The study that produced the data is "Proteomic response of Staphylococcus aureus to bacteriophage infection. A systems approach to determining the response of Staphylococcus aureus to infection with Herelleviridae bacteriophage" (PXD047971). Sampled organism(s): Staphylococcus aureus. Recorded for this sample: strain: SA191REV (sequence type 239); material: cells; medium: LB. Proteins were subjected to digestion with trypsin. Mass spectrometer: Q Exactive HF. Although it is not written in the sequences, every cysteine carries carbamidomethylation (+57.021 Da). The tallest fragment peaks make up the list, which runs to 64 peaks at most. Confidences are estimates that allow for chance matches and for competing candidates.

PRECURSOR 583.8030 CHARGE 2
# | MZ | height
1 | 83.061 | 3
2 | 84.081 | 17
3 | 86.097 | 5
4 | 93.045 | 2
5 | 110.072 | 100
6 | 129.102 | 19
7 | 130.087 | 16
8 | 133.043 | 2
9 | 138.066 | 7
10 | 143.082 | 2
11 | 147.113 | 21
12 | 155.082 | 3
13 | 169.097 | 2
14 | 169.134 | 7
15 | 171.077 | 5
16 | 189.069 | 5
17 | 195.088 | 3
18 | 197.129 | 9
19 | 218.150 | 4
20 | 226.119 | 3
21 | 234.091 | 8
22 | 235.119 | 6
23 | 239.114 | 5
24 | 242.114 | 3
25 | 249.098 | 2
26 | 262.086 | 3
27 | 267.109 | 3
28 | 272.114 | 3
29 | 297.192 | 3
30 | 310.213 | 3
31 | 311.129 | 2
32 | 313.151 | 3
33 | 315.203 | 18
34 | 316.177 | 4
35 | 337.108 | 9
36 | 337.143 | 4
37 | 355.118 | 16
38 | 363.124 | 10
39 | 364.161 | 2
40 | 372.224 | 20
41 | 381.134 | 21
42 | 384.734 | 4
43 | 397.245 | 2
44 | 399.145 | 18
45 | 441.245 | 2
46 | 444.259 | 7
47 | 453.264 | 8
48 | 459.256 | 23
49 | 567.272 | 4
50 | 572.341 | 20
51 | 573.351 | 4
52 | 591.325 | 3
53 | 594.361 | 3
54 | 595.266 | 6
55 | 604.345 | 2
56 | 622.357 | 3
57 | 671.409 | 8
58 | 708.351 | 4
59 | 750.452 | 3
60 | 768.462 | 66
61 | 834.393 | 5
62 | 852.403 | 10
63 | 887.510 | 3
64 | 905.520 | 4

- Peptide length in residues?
  11 residues in total.

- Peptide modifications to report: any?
  No, nothing to report.

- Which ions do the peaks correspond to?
  84.081: imm K-NH3
86.097: imm L/I
110.072: imm H
129.102: y1-H2O
130.087: y1-NH3
133.043: a1
147.113: y1
155.082: int GP
169.097: int PA
169.134: int PV-CO
197.129: int PV
218.150: y2
226.119: int GPA
234.091: a2
235.119: int HP
239.114: int TH
242.114: int SGP
262.086: b2
297.192: y3-H2O
310.213: int PVL
313.151: int SGPA
315.203: y3
372.224: y4
381.134: b3-H2O
384.734: y8 2+
397.245: int PVLS
399.145: b3
441.245: y5-H2O
444.259: y9-H2O 2+
453.264: y9 2+
459.256: y5
567.272: a5
572.341: y6
595.266: b5
671.409: y7
708.351: b6
750.452: y8-H2O
768.462: y8
834.393: b8-H2O
852.403: b8
887.510: y9-H2O
905.520: y9

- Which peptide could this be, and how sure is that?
  * CTHPVLSGPAK | secure

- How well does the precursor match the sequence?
  Calculated m/z 583.8030 implies an error of +0.1 ppm.

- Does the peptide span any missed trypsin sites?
  Zero missed sites.

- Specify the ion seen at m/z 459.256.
  m/z 459.256 represents y5, namely the last 5 residues (SGPAK), charge 1+.

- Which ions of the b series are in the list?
  b2, b3, b5, b6 and b8.